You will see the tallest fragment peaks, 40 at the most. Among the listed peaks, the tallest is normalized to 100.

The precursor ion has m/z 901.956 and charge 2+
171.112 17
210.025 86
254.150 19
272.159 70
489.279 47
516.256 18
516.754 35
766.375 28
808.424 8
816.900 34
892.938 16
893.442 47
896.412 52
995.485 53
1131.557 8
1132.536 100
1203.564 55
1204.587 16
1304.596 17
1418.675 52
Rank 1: GITINTAHVEYDSNIR
Match probability: 0.99
Theoretical neutral mass: 1801.8959 Da | Bonds covered: 8 of 15 | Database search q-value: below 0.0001 | Observed mass: 1801.897 Da | Order not fixed by the main ion series: G1-I2, N5-T6, E10-D12, S13-R16
Marked peaks:
171.112 17 b2
210.025 86 ?
254.150 19 b3-H2O
272.159 70 b3
489.279 47 y4
516.256 18 ?
516.754 35 ?
766.375 28 y13^2
808.424 8 b8
816.900 34 y14^2
892.938 16 precursor-H2O^2
893.442 47 precursor-NH3^2
896.412 52 y7
995.485 53 y8
1131.557 8 ?
1132.536 100 y9
1203.564 55 y10
1204.587 16 ?
1304.596 17 ?
1418.675 52 y12

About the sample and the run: Species: Pseudomonas putida KT2440. Recorded for this sample: strain: PaW85 (KT2440 isogenic); material: whole cells; genotype: rluA deletion; medium: M9 glucose + casamino acids; time: mid-log phase. Peptides were generated by digestion with trypsin. The instrument used was LTQ Orbitrap XL.